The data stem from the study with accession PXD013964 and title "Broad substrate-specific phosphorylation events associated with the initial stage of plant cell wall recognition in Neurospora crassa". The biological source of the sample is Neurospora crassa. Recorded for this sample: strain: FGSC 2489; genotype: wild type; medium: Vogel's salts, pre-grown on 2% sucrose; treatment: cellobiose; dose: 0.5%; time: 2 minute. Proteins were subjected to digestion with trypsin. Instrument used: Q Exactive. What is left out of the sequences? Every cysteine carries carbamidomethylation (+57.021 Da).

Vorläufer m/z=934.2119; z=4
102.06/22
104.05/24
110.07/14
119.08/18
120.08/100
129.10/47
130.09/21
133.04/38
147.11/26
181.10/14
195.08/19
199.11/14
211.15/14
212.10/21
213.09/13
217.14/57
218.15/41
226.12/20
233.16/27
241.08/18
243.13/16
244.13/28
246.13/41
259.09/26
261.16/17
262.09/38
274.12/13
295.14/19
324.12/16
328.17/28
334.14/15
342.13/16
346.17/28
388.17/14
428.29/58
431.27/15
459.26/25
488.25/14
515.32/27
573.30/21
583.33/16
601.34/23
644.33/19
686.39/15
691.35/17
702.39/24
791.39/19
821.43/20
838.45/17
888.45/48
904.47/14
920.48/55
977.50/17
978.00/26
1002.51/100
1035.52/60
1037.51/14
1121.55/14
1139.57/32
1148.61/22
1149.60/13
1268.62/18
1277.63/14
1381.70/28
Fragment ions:
y1 +K: 147.11
y2 +A: 218.15
y4 +PL: 428.29
y5 +S: 515.32
y9: 1002.51
y10 +H: 1139.57
y11 +E: 1268.62
y12 +L: 1381.70
y12++: 691.35
y14++ +FI: 821.43
y16++ +PT: 920.48
y17++ +N: 977.50
b4: 488.25
b5 +L: 601.34
b6 +T: 702.39
b8 +GE: 888.45
b9 +F: 1035.52
b10 +I: 1148.61
y1-H2O: 129.10
y1-NH3: 130.09
y10-H2O: 1121.55
b5-H2O: 583.33
a2: 217.14
internal PT-H2O: 181.10
internal PT: 199.11
internal PL: 211.15
internal NP: 212.10
internal PQ: 226.12
internal FI-CO: 233.16
internal EE-H2O: 241.08
internal IE: 243.13
internal DK: 244.13
internal CI-CO: 246.13
internal EE: 259.09
internal FI: 261.16
internal TC: 262.09
internal CI: 274.12
internal PTF-H2O: 328.17
internal GEF: 334.14
internal PTF: 346.17
internal CIN: 388.17
internal PTFI: 459.26
imm E: 102.06
imm M: 104.05
imm H: 110.07
imm F: 120.08
imm C(cam): 133.04
y17++ 13C: 978.00
Peptide: MIDKLTGEFIEETCINPTFILEHPQMMSPLAK
Match probability: 99%
Theoretical neutral mass: 3732.8275 Da; Precursor mass error: -2.4 ppm; From protein: lysine--tRNA ligase (NCU04020, Q1K609)